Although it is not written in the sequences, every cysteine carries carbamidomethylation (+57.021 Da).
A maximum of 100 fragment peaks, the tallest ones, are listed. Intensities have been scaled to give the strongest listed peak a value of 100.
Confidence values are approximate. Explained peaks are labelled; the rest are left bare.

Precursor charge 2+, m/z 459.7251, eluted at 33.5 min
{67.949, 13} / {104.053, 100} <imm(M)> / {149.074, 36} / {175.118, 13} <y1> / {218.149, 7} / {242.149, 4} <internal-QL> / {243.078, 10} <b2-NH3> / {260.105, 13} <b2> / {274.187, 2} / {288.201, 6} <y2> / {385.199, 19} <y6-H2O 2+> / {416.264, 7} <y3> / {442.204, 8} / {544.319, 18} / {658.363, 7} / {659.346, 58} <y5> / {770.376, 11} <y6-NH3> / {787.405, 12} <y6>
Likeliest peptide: MQQDQLR
Certainty: 95%
Other possibilities: n/a
Modifications: none | Chemical formula: C36H63N13O13S | Monoisotopic mass: 917.4389 Da | Precursor error: -3.5 ppm | Cleavages seen: 5 of 6 | Neutral mass: 917.436 Da

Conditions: Biological source: Pseudomonas putida KT2440. The sample: strain: PaW85 (KT2440 isogenic); material: whole cells; genotype: rluA deletion; medium: M9 glucose + casamino acids; time: mid-log phase. The peptides result from digestion with trypsin. Data were collected on LTQ Orbitrap XL.